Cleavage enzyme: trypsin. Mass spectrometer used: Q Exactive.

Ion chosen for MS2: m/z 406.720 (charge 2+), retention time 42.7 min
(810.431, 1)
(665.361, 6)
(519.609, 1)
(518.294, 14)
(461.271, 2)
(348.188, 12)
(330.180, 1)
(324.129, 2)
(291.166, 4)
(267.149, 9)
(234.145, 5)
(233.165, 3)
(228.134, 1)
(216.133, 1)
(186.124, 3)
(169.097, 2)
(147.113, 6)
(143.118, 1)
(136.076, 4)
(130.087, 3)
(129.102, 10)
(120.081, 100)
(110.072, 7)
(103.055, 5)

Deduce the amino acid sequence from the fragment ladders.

The precursor is at m/z 406.720, its charge is 2+, and its neutral mass is 811.425 Da.

Reading from the C-terminal end, the y series starts at water plus a proton (19.018):
y1 147.113: +128.095 = K
y2 234.145: +87.032 = S
y3 291.166: +57.021 = G
y4 348.188: +57.022 = G
y5 461.271: +113.083 = L/I
y6 518.294: +57.023 = G
y7 665.361: +147.067 = F
From the final y ion to the whole peptide (MH+): 147.07 = F

It matches FFGLGGSK, which is 811.423 Da by calculation. The steps do not tell L from I, so the letters chosen there are not shown by the ladders.

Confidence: secure
Matched peaks: 120.081 [immonium F], 129.102 [y1-H2O], 130.087 [y1-NH3], 147.113 [y1], 216.133 [y2-H2O], 228.134 [int GLG], 234.145 [y2], 267.149 [a2], 291.166 [y3], 330.180 [y4-H2O], 348.188 [y4], 461.271 [y5], 518.294 [y6], 665.361 [y7]